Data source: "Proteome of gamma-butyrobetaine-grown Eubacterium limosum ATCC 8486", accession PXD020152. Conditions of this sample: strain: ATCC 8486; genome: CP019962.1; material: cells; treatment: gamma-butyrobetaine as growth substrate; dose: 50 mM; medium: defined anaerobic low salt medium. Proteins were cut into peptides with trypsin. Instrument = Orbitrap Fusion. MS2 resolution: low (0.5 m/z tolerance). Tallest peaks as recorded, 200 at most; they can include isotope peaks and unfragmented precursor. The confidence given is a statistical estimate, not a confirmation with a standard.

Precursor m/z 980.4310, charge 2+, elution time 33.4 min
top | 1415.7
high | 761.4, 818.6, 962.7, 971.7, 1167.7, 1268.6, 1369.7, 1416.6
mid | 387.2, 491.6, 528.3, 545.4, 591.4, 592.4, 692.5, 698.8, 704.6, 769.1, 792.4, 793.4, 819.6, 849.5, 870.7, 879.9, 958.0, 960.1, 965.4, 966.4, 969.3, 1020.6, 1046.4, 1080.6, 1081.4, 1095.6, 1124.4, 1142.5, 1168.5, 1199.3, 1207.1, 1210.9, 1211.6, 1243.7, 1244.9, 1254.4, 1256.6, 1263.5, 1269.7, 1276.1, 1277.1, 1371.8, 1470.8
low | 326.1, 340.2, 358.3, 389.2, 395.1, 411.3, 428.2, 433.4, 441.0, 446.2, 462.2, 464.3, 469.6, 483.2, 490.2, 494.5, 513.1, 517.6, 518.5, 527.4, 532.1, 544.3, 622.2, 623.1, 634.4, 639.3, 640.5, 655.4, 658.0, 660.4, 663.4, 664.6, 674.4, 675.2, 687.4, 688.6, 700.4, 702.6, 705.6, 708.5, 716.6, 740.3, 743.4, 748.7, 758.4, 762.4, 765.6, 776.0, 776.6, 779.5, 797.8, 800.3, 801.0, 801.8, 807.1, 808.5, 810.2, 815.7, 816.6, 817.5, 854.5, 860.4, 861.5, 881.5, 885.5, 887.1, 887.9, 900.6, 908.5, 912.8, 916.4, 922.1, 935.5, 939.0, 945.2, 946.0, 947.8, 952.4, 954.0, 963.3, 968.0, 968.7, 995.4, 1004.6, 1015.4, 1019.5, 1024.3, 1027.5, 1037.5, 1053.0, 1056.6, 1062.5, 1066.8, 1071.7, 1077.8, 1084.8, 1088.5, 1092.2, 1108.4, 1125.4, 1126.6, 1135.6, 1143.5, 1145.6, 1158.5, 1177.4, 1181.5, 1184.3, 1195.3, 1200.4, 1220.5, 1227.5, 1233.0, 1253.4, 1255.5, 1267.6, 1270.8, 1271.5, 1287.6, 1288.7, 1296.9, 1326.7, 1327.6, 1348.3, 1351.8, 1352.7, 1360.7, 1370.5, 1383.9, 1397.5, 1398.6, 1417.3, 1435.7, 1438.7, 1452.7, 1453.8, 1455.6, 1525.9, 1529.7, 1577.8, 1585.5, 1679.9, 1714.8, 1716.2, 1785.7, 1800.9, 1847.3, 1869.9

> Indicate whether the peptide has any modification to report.
None.

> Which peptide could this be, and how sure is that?
DSENVFTSDFGGLTDEAR, probability 0.99

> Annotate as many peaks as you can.
y13 1415.7; y12 1268.6; p-H2O(2+) 971.7; y8 818.6; y11 1167.7; y13 iso1 1416.6; y7 761.4; b13 1369.7; b5 545.4; b7 793.4; y12 iso1 1269.7; b10 1142.5; y5 591.4; b14 1470.8; y9 965.4; y8 iso1 819.6; b5-NH3 528.3; y10 1080.6; y6 704.6; b6 692.5; y11 iso1 1168.5; b12 1256.6; y10 iso1 1081.4; b6-H2O 674.4; y4 490.2; b9 995.4; b10 iso1 1143.5; b16 1714.8; y7 iso1 762.4; b13-NH3 1352.7; b13 iso1 1370.5; y6 iso1 705.6; b4 446.2; y6-NH3 687.4; b14-H2O 1452.7; b4-H2O 428.2

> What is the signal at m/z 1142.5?
m/z 1142.5: b10, the first 10 residues (DSENVFTSDF), charge 1+.

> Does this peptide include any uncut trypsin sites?
None present.

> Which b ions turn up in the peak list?
b4, b5, b6, b7, b9, b10, b12, b13, b14 and b16.

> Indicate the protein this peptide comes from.
Glutamine synthetase (glnA, A0AAC9QT36), residues 253 to 270.